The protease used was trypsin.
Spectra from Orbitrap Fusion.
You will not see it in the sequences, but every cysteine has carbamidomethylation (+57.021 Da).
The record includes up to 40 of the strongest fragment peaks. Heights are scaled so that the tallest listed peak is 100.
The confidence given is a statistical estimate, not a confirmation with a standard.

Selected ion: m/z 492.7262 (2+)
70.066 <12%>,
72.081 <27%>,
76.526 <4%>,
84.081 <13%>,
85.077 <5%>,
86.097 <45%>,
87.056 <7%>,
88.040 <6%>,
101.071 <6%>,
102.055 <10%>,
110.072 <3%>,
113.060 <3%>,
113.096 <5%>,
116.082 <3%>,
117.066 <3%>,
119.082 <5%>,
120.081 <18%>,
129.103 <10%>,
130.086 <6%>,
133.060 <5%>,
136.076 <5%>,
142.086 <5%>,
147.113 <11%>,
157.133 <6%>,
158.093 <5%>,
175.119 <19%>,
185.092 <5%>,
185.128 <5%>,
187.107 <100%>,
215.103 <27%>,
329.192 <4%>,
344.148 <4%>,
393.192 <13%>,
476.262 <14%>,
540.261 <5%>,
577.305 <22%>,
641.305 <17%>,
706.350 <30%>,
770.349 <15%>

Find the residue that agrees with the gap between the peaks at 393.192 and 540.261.
A residue mass of 147.068, that of phenylalanine (F), matches the observed gap of 147.069.

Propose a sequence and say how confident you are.
1) DVETFAM[Oxidation]R [high, 99%]

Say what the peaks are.
72.08 V immonium, 88.04 a1, 102.06 E immonium, 120.08 F immonium, 158.09 y1-NH3, 175.12 y1, 187.11 a2, 215.10 b2, 329.19 y3-CH4SO, 344.15 b3, 393.19 y3, 476.26 y4-CH4SO, 540.26 y4, 641.31 y5, 706.35 y6-CH4SO, 770.35 y6

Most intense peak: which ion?
You are looking at a2 at m/z 187.107, which corresponds to the first 2 residues (DV), charge 1+, minus CO.

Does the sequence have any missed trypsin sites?
No site was missed.

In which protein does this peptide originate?
Serine hydroxymethyltransferase (shmt, Q8W4V3), residues 498 to 505.

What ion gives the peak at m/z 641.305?
m/z 641.305 is due to y5, that is, the last 5 residues (TFAMR), charge 1+.